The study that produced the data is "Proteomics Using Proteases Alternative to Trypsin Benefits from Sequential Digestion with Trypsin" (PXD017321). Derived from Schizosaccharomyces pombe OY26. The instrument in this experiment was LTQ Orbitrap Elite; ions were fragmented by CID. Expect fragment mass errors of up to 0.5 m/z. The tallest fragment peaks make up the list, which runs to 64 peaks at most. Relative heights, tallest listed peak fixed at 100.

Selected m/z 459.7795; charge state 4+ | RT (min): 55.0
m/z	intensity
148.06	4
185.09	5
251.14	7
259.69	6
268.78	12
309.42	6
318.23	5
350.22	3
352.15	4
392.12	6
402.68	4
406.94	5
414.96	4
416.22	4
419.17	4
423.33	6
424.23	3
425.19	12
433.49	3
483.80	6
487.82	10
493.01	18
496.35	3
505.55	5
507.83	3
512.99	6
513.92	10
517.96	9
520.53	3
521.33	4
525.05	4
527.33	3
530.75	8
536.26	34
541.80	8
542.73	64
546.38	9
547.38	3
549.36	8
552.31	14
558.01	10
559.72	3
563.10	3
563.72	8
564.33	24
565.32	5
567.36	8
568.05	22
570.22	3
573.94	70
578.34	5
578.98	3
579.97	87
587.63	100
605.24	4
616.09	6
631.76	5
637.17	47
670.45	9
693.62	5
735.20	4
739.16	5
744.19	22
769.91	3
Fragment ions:
* 148.06 = y1 +E
* 605.24 = y5
* 487.82 = y8++ +KLK
* 587.63 = y10++ +AQ
* 637.17 = y11++ +V
* 425.19 = y11+++
* 693.62 = y12++ +L
* 744.19 = y13++ +T
* 579.97 = y15+++ +LH
* 350.22 = b3 +VLH
* 564.33 = b5 +TL
* 546.38 = b5-H2O
* 552.31 = b10++ or y9++
* 547.38 = b5-H2O isotope
* 565.32 = b5 isotope
Possible peptides:
* VLHTLVAQKLKKSIEE (confidence 0.99)
Modifications: none; Calculated monoisotopic mass: 1835.0880 Da; Precursor error: +0.5 ppm; Bonds covered: 8 of 15; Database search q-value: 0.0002; Protein: Fatty acid synthase subunit alpha (fas2, Q10289); Residues: 150-165; Precursor neutral mass: 1835.089 Da; Order not fixed by the main ion series: L2-H3, A7-Q8, K9-K11, K12-E15